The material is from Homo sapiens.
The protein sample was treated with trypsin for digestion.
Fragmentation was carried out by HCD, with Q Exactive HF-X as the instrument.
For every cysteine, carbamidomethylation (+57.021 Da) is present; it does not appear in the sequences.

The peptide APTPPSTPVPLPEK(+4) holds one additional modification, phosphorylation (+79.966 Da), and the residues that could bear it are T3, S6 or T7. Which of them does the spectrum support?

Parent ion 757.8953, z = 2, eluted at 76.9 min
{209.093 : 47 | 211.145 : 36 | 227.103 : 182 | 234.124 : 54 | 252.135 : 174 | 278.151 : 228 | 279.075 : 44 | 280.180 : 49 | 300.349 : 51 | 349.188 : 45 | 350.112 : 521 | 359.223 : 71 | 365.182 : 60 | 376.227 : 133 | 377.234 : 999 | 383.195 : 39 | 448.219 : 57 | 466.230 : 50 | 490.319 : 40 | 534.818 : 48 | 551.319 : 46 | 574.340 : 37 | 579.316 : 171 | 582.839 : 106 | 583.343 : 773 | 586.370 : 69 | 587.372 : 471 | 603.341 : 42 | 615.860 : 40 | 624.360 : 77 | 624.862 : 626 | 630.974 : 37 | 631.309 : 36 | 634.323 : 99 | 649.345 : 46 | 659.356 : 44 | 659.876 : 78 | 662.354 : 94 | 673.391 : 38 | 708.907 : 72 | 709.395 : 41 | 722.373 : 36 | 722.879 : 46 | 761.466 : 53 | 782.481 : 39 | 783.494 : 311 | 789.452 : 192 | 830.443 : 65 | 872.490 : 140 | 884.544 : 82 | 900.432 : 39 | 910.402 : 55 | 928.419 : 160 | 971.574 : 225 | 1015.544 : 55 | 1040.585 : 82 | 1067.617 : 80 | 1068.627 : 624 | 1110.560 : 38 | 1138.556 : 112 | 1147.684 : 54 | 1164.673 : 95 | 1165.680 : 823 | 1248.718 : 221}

Placement on T3 fits y11²⁺ at 583.343, y10 at 1068.627 and y11 at 1165.680; placement on S6 does not. y11²⁺ at 583.343, y10 at 1068.627 and y11 at 1165.680 can be explained by T3 but not by T7. T3 is the site: APT(ph)PPSTPVPLPEK(+4).

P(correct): 0.99
Marked peaks:
y3	377.234
y11	1165.680
y11²⁺	583.343
y12-H3PO4²⁺	624.862
y10	1068.627
b3	350.112
y5	587.372
y7	783.494
y9	971.574
y12-H3PO4	1248.718
int. PE	227.103
b3-H3PO4	252.135
int. PPSTPV	579.316
b9	928.419
b11	1138.556
b7-H3PO4	634.323
b11-H3PO4	1040.585
y8	884.544
prec-H3PO4²⁺	708.907
y3-H2O	359.223
b9-H3PO4	830.443
b9-H2O	910.402
y2	280.180
y10²⁺	534.818
int. PE-H2O	209.093
y13²⁺ iso1	722.879
b4-H3PO4	349.188
int. PT(ph)	279.075
y4	490.319
int. PPST	383.195
a11	1110.560
y13-H3PO4²⁺	673.391
y11-H2O²⁺	574.340
int. PL	211.145
y13²⁺	722.373